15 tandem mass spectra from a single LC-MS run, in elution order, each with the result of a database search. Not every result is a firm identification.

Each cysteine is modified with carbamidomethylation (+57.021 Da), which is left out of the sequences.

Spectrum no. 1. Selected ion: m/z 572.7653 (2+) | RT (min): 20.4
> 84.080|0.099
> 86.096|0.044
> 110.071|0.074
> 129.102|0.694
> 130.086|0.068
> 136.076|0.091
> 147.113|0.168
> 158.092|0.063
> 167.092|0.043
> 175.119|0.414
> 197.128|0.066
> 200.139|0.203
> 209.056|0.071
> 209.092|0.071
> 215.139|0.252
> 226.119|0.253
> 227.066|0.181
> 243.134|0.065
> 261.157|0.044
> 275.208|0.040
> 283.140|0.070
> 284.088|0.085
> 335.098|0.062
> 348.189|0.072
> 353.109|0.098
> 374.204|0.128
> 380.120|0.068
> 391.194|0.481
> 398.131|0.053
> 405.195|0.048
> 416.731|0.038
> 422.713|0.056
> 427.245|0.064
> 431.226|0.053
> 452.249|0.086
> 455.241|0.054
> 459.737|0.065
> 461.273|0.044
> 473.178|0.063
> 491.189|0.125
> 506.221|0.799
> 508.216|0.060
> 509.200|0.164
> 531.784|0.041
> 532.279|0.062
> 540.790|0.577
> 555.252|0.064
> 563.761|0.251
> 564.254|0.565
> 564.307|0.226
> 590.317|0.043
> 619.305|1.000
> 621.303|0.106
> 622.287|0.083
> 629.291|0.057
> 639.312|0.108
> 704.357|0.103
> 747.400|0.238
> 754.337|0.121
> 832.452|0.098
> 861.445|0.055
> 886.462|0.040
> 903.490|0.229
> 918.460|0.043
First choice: EN(-17.03)GNKLDSER (fair, 75%); other (speculative, 25%)
Fragment assignments:
84.080  imm K-NH3
86.096  imm L/I
158.092  y1-NH3
175.119  y1
209.056  b2-H2O
227.066  b2
284.088  b3
374.204  y6++
380.120  b4-H2O
391.194  y3
398.131  b4
422.713  y7-NH3++
431.226  y7++
459.737  y8++
506.221  y4
508.216  b5-H2O
509.200  b5-NH3
563.761  precursor-H2O++
564.254  precursor-NH3++
619.305  y5
621.303  b6-H2O
622.287  b6-NH3
639.312  b6
747.400  y6
754.337  b7
861.445  y7
918.460  y8

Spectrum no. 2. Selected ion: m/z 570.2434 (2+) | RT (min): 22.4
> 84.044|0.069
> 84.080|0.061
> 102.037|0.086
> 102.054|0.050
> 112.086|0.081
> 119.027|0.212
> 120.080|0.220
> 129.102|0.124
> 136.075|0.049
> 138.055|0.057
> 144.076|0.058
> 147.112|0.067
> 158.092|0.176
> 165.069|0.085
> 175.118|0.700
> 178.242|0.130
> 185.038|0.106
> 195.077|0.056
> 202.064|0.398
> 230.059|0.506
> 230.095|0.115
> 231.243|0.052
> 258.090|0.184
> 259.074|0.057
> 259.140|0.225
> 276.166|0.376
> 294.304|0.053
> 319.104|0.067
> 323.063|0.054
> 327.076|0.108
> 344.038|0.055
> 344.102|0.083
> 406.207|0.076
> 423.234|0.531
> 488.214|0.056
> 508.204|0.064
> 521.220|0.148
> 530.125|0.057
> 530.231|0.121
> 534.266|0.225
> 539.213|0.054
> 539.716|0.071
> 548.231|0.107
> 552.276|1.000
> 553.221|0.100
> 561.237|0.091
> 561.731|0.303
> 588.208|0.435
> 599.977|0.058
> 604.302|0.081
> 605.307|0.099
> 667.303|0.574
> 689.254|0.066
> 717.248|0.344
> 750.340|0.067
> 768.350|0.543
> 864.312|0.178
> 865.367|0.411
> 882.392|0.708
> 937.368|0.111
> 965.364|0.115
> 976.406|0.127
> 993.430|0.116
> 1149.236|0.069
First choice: unidentified

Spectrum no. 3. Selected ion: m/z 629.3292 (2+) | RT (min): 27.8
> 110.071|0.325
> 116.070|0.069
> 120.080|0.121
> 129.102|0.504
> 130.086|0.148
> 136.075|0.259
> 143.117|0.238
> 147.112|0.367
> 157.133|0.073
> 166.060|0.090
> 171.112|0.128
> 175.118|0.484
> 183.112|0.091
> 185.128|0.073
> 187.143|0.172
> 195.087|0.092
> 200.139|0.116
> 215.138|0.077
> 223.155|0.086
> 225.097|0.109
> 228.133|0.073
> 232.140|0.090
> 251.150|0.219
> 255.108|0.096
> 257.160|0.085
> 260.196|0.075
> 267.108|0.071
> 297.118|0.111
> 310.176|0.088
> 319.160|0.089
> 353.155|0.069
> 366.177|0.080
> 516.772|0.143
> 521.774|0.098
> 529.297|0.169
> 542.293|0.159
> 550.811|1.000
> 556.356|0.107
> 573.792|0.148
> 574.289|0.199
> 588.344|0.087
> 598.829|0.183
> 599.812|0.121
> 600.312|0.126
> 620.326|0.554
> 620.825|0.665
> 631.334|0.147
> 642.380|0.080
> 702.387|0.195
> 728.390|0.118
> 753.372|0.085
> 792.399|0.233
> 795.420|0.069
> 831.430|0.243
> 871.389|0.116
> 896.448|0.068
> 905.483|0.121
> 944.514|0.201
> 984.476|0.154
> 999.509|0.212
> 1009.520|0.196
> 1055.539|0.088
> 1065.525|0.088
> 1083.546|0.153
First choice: (+42.01)-DRIENSGGLVR (tentative, 40%); other (tentative, 60%)
Fragment assignments:
175.118  y1
228.133  internal GGL
257.160  y2-NH3
297.118  b2-NH3
542.293  y10-NH3++
550.811  y10++
588.344  y6
620.326  precursor-H2O++
620.825  precursor-H2O++ isotope
702.387  y7
831.430  y8
871.389  b8
944.514  y9
984.476  b9
1055.539  a10
1065.525  b10-H2O
1083.546  b10

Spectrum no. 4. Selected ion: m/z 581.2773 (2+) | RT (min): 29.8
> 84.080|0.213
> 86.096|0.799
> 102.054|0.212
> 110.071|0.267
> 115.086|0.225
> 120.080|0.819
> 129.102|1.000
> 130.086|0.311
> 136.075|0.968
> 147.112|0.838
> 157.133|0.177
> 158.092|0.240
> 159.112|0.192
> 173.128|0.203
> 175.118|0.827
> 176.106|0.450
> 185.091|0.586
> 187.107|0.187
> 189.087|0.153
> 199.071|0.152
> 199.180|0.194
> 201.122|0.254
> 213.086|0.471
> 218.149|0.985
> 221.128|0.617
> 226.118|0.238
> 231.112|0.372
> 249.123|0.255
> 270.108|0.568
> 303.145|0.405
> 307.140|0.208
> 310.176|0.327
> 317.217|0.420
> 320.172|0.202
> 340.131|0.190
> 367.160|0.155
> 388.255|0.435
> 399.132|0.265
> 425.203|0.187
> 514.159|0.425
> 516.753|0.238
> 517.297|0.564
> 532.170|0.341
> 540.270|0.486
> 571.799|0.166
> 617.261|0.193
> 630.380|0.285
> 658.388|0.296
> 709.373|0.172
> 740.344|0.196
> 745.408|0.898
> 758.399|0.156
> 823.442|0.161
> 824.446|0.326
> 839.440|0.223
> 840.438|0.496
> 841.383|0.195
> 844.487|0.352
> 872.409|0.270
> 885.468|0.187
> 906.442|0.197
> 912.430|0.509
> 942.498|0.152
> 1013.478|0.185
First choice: (+26.02)-EGGM(+15.99)DIEAVAK (good, 90%)
Precursor error: +1.5 ppm
Share of listed intensity explained: 43%
Bonds covered: 9 of 10
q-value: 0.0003
Fragment assignments:
84.080  imm K-NH3
86.096  imm L/I
102.054  imm E
129.102  y1-H2O
130.086  y1-NH3
147.112  y1
185.091  a2
201.122  y2-NH3
213.086  b2
218.149  y2
270.108  b3
317.217  y3
388.255  y4
399.132  b4-H2O
514.159  b5-H2O
517.297  y5
532.170  b5
630.380  y6
745.408  y7
885.468  y9-CH4SO

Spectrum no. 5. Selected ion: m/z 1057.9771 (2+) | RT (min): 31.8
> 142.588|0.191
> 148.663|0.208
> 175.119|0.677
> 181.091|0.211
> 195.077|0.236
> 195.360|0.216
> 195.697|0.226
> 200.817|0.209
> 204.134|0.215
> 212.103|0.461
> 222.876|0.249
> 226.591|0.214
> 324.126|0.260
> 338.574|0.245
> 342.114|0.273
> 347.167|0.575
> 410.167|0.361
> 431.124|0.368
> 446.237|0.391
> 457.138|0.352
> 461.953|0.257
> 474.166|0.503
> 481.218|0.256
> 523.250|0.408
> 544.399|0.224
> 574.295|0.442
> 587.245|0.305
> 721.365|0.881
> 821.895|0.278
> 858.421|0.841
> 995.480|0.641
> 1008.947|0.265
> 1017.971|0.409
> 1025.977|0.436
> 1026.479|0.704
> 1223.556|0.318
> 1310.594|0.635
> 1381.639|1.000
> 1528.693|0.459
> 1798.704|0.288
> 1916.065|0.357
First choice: (+26.02)-QGM(+15.99)DLFASNNHHFQVGDR (good, 85%); other (speculative, 15%)
Precursor error: +0.4 ppm
Share of listed intensity explained: 68%
Bonds covered: 13 of 17
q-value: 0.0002
Fragment assignments:
175.119  y1
195.077  b2-NH3
212.103  b2
342.114  b3-NH3
347.167  y3
410.167  b4-CH4SO
446.237  y4
457.138  b4-NH3
474.166  b4
523.250  b5-CH4SO
574.295  y5
587.245  b5
721.365  y6
858.421  y7
995.480  y8
1025.977  precursor-CH4SO++
1026.479  precursor-CH4SO++ isotope
1223.556  y10
1310.594  y11
1381.639  y12
1528.693  y13

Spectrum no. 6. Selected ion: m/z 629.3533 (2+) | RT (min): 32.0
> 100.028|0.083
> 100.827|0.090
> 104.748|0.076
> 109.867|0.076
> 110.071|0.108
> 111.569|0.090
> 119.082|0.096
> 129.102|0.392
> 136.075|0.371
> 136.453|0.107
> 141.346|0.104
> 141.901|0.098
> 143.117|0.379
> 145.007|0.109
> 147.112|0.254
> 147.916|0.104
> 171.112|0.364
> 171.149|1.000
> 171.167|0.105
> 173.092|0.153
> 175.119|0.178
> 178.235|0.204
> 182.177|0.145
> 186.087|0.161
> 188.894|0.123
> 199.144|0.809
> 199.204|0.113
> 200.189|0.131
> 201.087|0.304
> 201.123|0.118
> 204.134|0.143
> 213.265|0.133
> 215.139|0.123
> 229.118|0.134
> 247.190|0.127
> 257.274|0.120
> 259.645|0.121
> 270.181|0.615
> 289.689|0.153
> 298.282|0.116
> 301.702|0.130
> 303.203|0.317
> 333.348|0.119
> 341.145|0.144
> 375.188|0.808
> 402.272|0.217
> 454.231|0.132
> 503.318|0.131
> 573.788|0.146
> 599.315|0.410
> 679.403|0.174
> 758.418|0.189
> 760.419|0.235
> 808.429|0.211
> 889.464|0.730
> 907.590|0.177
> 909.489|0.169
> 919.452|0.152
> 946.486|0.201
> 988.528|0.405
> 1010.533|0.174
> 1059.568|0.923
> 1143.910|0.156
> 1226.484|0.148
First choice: VVAVENE(+14.02)TVGVK (good, 85%); other (speculative, 15%)
Precursor error: -4.4 ppm
Share of listed intensity explained: 41%
Bonds covered: 8 of 11
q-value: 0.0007
Fragment assignments:
129.102  y1-H2O
147.112  y1
171.149  a2
199.144  b2
270.181  b3
303.203  y3
402.272  y4
503.318  y5
760.419  y7
889.464  y8
988.528  y9
1059.568  y10

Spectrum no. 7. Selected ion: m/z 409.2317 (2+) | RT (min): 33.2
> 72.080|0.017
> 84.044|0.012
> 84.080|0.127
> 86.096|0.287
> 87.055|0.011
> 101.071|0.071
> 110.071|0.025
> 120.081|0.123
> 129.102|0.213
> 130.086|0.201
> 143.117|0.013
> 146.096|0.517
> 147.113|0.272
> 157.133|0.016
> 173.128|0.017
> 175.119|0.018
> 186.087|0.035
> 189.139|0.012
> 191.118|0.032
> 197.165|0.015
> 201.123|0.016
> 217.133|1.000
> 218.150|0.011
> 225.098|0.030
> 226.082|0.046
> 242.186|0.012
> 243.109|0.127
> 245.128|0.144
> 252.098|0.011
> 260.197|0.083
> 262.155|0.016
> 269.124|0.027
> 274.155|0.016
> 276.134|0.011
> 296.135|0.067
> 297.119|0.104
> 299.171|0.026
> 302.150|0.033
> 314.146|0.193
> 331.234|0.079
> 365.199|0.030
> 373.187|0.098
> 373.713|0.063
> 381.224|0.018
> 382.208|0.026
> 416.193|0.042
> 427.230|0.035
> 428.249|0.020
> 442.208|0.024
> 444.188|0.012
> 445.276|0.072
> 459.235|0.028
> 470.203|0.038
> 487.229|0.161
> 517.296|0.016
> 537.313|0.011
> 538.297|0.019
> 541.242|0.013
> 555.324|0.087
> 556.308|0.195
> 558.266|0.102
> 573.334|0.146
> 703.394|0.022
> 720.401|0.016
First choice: (+26.02)-AFQNALK (good, 85%); other (speculative, 15%)
Precursor error: -0.7 ppm
Share of listed intensity explained: 73%
Bonds covered: 6 of 6
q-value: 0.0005
Fragment assignments:
84.044  imm Q-NH3
84.080  imm K-NH3
86.096  imm L/I
87.055  imm N
101.071  imm Q
120.081  imm F
129.102  y1-H2O
130.086  y1-NH3
147.113  y1
186.087  internal NA
217.133  a2
242.186  y2-H2O
243.109  internal QN
245.128  b2
260.197  y2
276.134  internal FQ
299.171  internal NAL
314.146  internal QNA
331.234  y3
373.187  b3
427.230  internal QNAL
428.249  y4-NH3
445.276  y4
459.235  a4
470.203  b4-NH3
487.229  b4
541.242  b5-NH3
556.308  y5-NH3
558.266  b5
573.334  y5
720.401  y6

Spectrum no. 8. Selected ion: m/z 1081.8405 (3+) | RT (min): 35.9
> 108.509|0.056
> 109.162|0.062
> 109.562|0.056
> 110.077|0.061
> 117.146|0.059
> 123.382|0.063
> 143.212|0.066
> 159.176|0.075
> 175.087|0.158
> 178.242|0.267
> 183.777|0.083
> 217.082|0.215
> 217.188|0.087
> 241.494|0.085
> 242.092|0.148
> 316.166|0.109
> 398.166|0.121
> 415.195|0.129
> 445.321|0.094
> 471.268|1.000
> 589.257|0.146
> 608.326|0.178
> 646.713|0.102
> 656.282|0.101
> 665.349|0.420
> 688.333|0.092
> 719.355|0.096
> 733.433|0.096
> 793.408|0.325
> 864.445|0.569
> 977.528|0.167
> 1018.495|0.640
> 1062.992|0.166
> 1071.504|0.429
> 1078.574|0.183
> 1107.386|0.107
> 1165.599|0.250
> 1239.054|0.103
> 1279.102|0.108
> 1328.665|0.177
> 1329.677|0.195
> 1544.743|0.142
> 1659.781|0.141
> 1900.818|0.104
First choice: TDLWGIGSGN(+0.98)VPSNNANSEYSTIAQGHPQAR via the M+1 peak (good, 85%); other (speculative, 15%)
Share of listed intensity explained: 57%
Bonds covered: 12 of 30
Fragment assignments:
217.082  b2
415.195  internal DLW
471.268  y4
608.326  y5
665.349  y6
793.408  y7
864.445  y8
977.528  y9
1062.992  y20-NH3++
1071.504  y20++
1078.574  y10
1165.599  y11
1328.665  y12
1329.677  y12 isotope
1544.743  y14

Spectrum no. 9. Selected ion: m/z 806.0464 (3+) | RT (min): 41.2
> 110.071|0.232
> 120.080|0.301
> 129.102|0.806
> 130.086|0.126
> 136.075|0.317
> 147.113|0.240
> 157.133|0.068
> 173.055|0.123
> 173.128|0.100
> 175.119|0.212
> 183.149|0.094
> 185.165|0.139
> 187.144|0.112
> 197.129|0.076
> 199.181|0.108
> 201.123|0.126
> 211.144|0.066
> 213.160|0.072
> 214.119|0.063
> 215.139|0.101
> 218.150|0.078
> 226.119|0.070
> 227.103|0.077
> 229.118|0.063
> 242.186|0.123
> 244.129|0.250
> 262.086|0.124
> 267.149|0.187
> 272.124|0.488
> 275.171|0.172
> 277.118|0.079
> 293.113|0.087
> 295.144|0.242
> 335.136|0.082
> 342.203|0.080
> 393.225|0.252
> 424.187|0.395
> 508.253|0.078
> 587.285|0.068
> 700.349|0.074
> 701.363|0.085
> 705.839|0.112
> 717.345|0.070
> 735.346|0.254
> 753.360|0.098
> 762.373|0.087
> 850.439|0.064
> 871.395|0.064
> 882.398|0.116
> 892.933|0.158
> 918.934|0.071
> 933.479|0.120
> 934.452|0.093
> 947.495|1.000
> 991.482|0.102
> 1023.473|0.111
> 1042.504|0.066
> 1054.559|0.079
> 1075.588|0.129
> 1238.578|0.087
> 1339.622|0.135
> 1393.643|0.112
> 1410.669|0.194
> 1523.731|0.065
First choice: DGVVNM(+15.99)GGFIATNNKEW(+15.99)FEGAK (fair, 70%); other (speculative, 30%)
Fragment assignments:
120.080  imm F
129.102  y1-H2O
130.086  y1-NH3
147.113  y1
173.055  b2
201.123  y2-NH3
218.150  y2
244.129  a3
262.086  internal M(+15.99)GG
272.124  b3
275.171  y3
705.839  y12++
735.346  y6-H2O
753.360  y6
762.373  y13++
882.398  y7
892.933  y16++
1023.473  y18++
1238.578  y10
1339.622  y11
1393.643  y12-NH3
1410.669  y12

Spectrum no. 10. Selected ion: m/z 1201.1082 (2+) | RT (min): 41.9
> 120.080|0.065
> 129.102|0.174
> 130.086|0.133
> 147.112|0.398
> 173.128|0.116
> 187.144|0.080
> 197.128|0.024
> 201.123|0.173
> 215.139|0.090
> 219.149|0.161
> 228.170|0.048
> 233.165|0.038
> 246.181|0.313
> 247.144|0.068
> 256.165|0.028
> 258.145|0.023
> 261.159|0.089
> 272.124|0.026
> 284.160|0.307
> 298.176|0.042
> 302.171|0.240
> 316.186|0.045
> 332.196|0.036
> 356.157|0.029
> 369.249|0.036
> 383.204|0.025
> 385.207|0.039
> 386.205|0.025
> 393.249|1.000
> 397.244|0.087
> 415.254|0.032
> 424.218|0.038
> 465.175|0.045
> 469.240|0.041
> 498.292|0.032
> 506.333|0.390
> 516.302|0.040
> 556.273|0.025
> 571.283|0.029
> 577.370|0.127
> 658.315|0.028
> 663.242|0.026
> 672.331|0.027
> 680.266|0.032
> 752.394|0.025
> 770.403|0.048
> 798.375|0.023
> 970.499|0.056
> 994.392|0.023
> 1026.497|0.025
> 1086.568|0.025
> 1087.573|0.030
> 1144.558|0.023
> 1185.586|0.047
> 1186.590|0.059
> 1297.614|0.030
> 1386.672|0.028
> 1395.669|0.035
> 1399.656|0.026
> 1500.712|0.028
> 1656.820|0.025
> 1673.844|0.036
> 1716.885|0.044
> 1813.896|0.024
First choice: SLTITGGGTLNAEGQKNCAIFVK + a sodium ion in place of a proton (+21.982 Da) (site open) (good, 90%)
Fragment assignments:
120.080  imm F
129.102  y1-H2O
130.086  y1-NH3
147.112  y1
173.128  a2
187.144  internal LT-CO
197.128  internal LT-H2O
201.123  b2
215.139  internal LT
219.149  internal FV-CO
228.170  y2-H2O
233.165  internal IF-CO
246.181  y2
247.144  internal FV
261.159  internal IF
284.160  b3-H2O
298.176  internal TIT-H2O
302.171  b3
316.186  internal TIT
332.196  internal AIF
386.205  internal GTLN
393.249  y3
397.244  b4-H2O
415.254  b4
498.292  b5-H2O
506.333  y4
516.302  b5
577.370  y5
770.403  b9-H2O
1086.568  b12
1087.573  b12 isotope
1386.672  y12
1500.712  y13

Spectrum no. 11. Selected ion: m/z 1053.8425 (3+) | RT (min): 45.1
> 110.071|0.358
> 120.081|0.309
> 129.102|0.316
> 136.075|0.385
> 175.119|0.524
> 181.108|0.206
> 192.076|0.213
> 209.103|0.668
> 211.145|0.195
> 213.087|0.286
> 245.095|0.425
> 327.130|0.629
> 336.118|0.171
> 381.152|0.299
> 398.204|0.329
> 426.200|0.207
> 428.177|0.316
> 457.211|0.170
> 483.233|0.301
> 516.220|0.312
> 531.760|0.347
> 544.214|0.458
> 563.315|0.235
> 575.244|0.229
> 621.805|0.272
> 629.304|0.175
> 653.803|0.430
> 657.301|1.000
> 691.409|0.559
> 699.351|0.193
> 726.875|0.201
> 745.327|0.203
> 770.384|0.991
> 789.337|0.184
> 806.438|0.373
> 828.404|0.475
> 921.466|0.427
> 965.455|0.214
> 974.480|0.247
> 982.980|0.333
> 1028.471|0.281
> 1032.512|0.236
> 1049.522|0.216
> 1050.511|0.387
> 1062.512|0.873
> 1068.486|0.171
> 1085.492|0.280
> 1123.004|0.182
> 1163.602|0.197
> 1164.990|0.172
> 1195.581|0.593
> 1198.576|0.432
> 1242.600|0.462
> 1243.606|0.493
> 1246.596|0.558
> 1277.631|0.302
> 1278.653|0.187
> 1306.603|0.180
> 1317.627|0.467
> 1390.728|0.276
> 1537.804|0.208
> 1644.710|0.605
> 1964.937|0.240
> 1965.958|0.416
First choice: AHGDYILPDNVPSNEFLNLEN(+0.98)DKISTSR (firm, 99%)
Precursor error: -3.2 ppm
Share of listed intensity explained: 57%
Bonds covered: 16 of 27
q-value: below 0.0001
Fragment assignments:
110.071  imm H
120.081  imm F
136.075  imm Y
175.119  y1
181.108  a2
209.103  b2
211.145  internal LP
213.087  internal PD
327.130  internal PDN
336.118  internal GDY
381.152  b4
398.204  internal NVPS
426.200  internal PDNV
428.177  internal PSNE
516.220  a5
544.214  b5
563.315  y5
575.244  internal PSNEF
629.304  a6
657.301  b6
691.409  y6
770.384  b7
806.438  y7
921.466  y8
974.480  y17-NH3++
982.980  y17++
1032.512  y18++
1050.511  y9
1163.602  y10
1195.581  b11
1243.606  y22-NH3++
1277.631  y11
1390.728  y12
1964.937  y17

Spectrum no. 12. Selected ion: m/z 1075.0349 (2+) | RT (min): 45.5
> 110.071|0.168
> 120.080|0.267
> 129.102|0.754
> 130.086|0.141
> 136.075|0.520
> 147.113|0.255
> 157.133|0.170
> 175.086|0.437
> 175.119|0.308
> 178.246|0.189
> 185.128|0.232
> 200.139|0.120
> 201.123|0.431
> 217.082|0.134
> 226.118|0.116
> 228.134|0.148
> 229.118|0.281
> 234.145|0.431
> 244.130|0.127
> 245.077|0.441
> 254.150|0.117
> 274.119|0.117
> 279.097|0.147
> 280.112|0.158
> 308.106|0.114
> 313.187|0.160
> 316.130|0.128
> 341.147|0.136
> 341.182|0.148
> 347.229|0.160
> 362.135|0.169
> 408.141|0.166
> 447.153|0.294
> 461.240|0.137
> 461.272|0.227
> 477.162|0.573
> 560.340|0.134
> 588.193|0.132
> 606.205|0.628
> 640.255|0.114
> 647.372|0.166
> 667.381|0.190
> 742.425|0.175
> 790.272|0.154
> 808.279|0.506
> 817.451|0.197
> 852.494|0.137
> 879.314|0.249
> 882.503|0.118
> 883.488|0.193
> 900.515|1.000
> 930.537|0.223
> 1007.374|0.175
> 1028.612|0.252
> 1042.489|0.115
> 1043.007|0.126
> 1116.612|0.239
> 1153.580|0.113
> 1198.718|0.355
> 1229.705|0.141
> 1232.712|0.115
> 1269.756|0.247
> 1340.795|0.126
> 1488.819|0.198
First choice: DLADEN(+0.98)GTTLWLTGDQIRK via the M+2 peak (fair, 80%); other (speculative, 20%)
Fragment assignments:
129.102  y1-H2O
130.086  y1-NH3
147.113  y1
201.123  a2
229.118  b2
817.451  y7
930.537  y8
1116.612  y9
1229.705  y10
1488.819  y13

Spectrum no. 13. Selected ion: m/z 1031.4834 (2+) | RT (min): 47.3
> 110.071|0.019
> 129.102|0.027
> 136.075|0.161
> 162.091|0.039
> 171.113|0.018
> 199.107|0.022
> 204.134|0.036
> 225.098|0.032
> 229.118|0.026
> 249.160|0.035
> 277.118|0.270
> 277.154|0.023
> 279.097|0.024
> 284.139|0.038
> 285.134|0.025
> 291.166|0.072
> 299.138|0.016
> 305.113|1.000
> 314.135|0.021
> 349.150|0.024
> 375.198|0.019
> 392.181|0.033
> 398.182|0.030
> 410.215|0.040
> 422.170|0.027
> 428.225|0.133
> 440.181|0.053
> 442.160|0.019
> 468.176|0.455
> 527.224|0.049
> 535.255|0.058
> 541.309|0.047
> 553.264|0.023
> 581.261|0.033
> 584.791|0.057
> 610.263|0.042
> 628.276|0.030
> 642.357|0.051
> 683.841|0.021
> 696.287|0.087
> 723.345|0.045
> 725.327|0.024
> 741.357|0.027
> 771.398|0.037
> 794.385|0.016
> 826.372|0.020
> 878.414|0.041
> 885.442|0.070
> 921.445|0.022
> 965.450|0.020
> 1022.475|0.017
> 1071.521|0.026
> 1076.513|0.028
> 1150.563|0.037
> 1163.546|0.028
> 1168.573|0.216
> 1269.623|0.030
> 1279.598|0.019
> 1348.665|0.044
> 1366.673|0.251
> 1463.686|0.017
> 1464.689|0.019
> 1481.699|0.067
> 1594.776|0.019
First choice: (+26.02)-YDYIDPTPWNETIHSGK (good, 90%)
Precursor error: +2.1 ppm
Share of listed intensity explained: 89%
Bonds covered: 14 of 16
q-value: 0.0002
Fragment assignments:
110.071  imm H
129.102  y1-H2O
136.075  imm Y
162.091  a1
171.113  internal PT-CO
199.107  internal PT
204.134  y2
225.098  internal HS
229.118  internal ID
249.160  internal YI-CO
277.118  a2
277.154  internal YI
279.097  internal DY
284.139  internal PW
291.166  y3
305.113  b2
314.135  internal DPT
392.181  internal DYI
398.182  internal PWN
410.215  y4-H2O
428.225  y4
440.181  a3
468.176  b3
527.224  internal PWNE
541.309  y5
553.264  a4
581.261  b4
584.791  y10++
628.276  internal PWNET
642.357  y6
683.841  y12++
696.287  b5
725.327  internal PTPWNE
741.357  y13++
771.398  y7
885.442  y8
1022.475  precursor-H2O++
1071.521  y9
1150.563  y10-H2O
1168.573  y10
1269.623  y11
1348.665  y12-H2O
1366.673  y12
1463.686  y13-H2O
1464.689  y13-H2O isotope
1481.699  y13
1594.776  y14

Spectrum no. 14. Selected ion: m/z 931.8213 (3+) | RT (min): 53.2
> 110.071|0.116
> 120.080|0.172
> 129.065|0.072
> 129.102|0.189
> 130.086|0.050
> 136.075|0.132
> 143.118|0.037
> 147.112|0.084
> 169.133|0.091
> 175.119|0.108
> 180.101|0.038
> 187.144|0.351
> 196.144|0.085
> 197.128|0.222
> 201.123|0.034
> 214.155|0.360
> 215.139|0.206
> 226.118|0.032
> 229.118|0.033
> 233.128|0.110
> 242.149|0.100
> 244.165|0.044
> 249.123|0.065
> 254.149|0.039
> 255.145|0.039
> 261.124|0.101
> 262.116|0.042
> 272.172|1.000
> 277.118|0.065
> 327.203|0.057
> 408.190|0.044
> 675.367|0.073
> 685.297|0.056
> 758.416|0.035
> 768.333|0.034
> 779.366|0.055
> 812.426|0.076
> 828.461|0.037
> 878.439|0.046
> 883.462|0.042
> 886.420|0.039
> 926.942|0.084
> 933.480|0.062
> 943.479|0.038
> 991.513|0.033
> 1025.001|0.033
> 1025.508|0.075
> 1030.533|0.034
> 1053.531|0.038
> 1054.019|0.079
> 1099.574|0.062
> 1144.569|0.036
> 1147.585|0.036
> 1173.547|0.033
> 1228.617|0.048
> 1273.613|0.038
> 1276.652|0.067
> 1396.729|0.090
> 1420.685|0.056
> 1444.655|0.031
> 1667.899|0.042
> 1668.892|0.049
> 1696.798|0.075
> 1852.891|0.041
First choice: QIP(+15.99)YFNFTVPTKLEGVDTNILDPR (speculative, 35%); other (fair, 65%)
Fragment assignments:
120.080  imm F
136.075  imm Y
169.133  internal VP-CO
175.119  y1
197.128  internal VP
201.123  internal TV
214.155  a2
229.118  internal LD
242.149  b2
249.123  internal FT
255.145  y2-NH3
262.116  internal FN
272.172  y2
277.118  internal P(+15.99)Y
327.203  a3
685.297  internal P(+15.99)YFNF
779.366  b6
828.461  y7
943.479  y8
1099.574  y10
1147.585  b20++
1228.617  y11
1276.652  y22++
1667.899  y15
1668.892  y15 isotope

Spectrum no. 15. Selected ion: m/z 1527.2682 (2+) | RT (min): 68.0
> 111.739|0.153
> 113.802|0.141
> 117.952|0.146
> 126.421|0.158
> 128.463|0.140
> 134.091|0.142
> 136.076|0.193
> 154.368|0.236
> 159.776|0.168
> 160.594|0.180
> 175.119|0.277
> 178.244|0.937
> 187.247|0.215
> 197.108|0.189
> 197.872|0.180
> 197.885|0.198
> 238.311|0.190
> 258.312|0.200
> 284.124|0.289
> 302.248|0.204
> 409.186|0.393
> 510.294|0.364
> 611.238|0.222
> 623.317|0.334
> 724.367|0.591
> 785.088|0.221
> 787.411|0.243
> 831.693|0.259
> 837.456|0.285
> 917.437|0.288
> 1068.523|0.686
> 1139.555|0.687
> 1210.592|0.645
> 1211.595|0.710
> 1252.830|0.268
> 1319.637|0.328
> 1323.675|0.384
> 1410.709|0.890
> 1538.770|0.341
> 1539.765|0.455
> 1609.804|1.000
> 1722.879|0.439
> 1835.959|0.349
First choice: VSGGLGEYATPADILAQSLAACALTTIAM(+31.99)R (tentative, 40%); other (tentative, 60%)
Fragment assignments:
136.076  imm Y
175.119  y1
284.124  internal PAD
409.186  y3
510.294  internal PADIL
623.317  y5
724.367  y6
837.456  y7
917.437  b10-H2O
1068.523  y9
1139.555  y10
1210.592  y11
1211.595  y11 isotope
1323.675  y12
1410.709  y13
1538.770  y14
1539.765  y14 isotope
1609.804  y15
1722.879  y16
1835.959  y17

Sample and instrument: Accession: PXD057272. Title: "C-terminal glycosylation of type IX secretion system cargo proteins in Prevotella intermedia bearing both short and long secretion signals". Taxonomy: Prevotella intermedia ATCC 25611 = DSM 20706. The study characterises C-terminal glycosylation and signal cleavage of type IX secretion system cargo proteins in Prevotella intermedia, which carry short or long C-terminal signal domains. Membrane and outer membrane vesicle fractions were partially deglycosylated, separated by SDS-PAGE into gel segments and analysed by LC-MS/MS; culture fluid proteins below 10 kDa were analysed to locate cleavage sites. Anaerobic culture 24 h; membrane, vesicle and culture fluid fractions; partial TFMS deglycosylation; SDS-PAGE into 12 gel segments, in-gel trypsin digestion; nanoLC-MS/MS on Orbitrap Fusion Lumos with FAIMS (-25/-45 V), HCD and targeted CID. The sample: strain: ATCC 25611; medium: brain-heart infusion and tryptic soy broth with hemin, vitamin K and cysteine; time: 24 h growth. The protease used was trypsin. The instrument was Orbitrap Fusion Lumos.